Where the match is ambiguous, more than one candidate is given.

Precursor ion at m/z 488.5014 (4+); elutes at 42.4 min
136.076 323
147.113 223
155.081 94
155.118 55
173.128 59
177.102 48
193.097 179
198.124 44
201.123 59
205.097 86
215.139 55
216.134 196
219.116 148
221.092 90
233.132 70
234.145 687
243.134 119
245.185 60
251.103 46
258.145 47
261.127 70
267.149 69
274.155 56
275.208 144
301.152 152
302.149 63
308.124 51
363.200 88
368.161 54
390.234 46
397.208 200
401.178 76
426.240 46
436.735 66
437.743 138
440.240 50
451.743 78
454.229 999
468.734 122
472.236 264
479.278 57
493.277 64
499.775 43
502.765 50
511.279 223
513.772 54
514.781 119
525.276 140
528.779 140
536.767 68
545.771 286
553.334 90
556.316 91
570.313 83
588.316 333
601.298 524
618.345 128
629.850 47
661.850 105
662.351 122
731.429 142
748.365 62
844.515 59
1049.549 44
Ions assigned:
- y1 +K, 147.113
- y2 +S, 234.145
- y3 +Y, 397.208
- y4 +G, 454.229
- y5 +F, 601.298
- y5++, 301.152
- y6 +F, 748.365
- b3 +ERD, 401.178
- b7++, 451.743
- b8 +F, 1049.549
- b8++, 525.276
- y2-H2O, 216.134
- int(PG), 155.081
- int(GF-CO), 177.102
- int(GY-CO), 193.097
- int(GF), 205.097
- int(GY), 221.092
- int(IM[Oxidation]-CO), 233.132
- int(YS), 251.103
- int(IM[Oxidation]), 261.127
- int(FPG), 302.149
- int(GYS), 308.124
- int(FGY), 368.161
- Y immonium, 136.076
Best match: ERDKIM[Oxidation]IFPGFFGYSK
P(correct): 99%
Modified residues: oxidation on M6
Chemical formula: C92H135N21O24S
Monoisotopic mass: 1949.9710 Da
Share of listed intensity explained: 53%
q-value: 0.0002
Source protein: Aspartokinase (Cthe_1375, A3DF78)
Protein positions: 172-187
Neutral mass: 1949.976 Da
Residues whose order the peaks leave open: E1-D3, K4-I7, P9-G10

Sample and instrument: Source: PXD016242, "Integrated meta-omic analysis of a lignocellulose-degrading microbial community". Conditions of this sample: organism: SEM1b microbial consortium (Ruminiclostridium thermocellum, Coprothermobacter proteolyticus, Methanothermobacter thermautotrophicus and others); material: cells from culture; medium: spruce cellulose medium; time: 23 h. Protease for the digest: trypsin. Fragmentation: HCD; instrument: Q Exactive.